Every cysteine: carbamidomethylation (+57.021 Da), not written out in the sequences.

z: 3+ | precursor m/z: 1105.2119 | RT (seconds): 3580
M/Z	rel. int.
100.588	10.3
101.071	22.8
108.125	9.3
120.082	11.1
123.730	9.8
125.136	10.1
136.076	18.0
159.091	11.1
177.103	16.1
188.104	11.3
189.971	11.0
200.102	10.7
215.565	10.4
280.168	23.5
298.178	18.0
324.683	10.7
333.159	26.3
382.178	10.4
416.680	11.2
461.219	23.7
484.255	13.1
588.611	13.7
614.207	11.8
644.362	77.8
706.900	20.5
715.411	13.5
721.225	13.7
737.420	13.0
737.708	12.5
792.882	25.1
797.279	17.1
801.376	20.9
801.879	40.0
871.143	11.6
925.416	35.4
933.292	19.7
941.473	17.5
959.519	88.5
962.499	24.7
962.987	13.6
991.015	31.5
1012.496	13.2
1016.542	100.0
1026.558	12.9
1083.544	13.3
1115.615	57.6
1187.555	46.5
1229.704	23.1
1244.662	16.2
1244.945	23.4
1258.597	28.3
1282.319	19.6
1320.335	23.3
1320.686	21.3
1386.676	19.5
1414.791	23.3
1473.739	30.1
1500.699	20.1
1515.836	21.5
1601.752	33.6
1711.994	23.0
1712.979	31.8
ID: EALDHMVEYVAQNTPVTWLVGPFAPGITEK at M+1, probable, 85%
Modifications: none | Elemental formula: C152H230N36O45S | Calculated monoisotopic mass: 3311.6537 Da | Matched intensity: 53% | Backbone bonds with an ion: 13 of 29 | Protein: Perilipin-3 (PLIN3, O60664) | Protein positions: 399-428 | Species: Homo sapiens | Stretches of unproven order: E1-E8, Y9-V10, P15-V16, W18-L19, P22-F23, P25-K30
Annotated peaks:
Q immonium	101.071
F immonium	120.082
Y immonium	136.076
W immonium	159.091
TPV-H2O internal	280.168
TPV internal	298.178
y6	644.362
y7	715.411
b14++	801.376
b14++ isotope	801.879
b8	925.416
y9	959.519
y10	1016.542
y11	1115.615
b10	1187.555
b11	1258.597
b12	1386.676
y13	1414.791
b13	1500.699
y14	1515.836
b14	1601.752
y16	1711.994

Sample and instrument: In terms of species, the sample is from Homo sapiens. The digest was prepared with trypsin. Spectra were acquired by HCD fragmentation.